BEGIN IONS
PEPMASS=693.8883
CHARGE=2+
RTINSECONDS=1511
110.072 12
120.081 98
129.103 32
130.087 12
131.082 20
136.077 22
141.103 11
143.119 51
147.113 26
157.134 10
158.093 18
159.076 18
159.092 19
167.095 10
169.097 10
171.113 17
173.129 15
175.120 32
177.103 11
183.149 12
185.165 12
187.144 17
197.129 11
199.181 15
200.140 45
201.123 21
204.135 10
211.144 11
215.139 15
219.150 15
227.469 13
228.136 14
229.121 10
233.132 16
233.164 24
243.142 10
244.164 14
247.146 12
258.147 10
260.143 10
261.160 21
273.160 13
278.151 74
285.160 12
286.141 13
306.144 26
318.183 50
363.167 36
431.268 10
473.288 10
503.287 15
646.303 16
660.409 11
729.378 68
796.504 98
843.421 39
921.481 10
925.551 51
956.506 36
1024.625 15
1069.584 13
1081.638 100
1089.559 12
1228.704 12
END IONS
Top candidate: (cam)-TFGVEPIIALNR - 80%
Peak identities: [(175.12, "y(1)"), (473.29, "y(4)"), (796.50, "y(7)"), (925.55, "y(8)"), (1024.63, "y(9)"), (1081.64, "y(10)"), (1228.70, "y(11)"), (159.08, "b(1)"), (306.14, "b(2)"), (363.17, "b(3)"), (158.09, "y(1)-NH3"), (131.08, "a(1)"), (278.15, "a(2)"), (286.14, "int GVE"), (120.08, "F immonium")]

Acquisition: enzyme=trypsin. MS/MS on Q Exactive HF, fragmentation by HCD.